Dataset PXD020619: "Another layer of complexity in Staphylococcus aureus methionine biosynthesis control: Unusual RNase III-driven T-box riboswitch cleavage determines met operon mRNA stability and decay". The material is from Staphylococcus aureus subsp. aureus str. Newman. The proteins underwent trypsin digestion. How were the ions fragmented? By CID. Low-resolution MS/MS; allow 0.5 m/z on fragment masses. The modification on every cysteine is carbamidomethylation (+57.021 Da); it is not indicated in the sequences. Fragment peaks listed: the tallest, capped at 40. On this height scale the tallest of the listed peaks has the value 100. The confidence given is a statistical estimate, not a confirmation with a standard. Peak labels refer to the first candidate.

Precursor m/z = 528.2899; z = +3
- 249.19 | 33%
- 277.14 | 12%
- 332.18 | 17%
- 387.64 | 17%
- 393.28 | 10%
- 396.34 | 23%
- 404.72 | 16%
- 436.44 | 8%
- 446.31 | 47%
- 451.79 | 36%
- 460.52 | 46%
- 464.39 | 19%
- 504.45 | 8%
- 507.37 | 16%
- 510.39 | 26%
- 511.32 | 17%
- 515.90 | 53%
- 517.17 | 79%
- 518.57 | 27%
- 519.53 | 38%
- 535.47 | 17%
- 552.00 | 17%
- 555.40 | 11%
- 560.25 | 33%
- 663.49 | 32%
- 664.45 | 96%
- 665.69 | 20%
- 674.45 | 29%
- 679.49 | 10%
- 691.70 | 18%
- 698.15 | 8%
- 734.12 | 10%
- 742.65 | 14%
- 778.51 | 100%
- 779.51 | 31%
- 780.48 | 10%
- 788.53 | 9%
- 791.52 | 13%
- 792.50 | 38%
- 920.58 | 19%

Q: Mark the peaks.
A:
ion	m/z
y4	446.31
y6 +FA	664.45
y7 +Q	792.50
y8 +Q	920.58
y10 2+ +AQ	560.25
y12 2+ +DL	674.45
y13 2+ +K(+8)	742.65
b4	464.39
b5 +A	535.47
b6 +Q	663.49
b6 2+	332.18
b7 +Q	791.52
b7 2+	396.34
b8 2+ +Q	460.52
b12 2+	679.49
a5	507.37

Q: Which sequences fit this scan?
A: VK(+8)DLAQQQFAGYAK(+8)
Conf.: 0.99

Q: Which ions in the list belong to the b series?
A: b4, b5, b6, b7, b8 and b12.

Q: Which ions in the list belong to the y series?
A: y4, y6, y7, y8, y10, y12 and y13.

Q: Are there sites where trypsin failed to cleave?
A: No missed sites.